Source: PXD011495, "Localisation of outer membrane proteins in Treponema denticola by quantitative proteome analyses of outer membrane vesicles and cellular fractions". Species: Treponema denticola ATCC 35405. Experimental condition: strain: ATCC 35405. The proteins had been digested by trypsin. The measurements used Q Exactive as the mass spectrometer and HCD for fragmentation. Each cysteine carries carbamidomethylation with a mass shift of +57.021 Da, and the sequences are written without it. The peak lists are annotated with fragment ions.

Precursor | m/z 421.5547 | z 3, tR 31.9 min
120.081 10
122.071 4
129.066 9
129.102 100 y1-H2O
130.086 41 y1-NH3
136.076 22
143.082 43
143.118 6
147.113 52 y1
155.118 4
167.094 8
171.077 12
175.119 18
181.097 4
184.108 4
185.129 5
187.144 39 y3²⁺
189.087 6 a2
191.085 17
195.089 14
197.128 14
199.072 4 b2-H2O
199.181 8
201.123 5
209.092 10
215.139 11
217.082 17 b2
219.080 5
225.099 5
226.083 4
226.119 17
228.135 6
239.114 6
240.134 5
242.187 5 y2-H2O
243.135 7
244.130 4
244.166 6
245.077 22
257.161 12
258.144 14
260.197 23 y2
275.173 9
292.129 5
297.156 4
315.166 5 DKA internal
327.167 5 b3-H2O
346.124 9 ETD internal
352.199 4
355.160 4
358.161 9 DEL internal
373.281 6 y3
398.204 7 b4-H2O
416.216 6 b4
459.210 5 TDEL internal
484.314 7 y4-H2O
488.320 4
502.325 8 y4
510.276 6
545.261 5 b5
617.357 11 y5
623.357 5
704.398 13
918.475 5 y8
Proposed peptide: TDKAETDELIK - 99%
Explained intensity: 48% | Bond coverage: 9 of 10 | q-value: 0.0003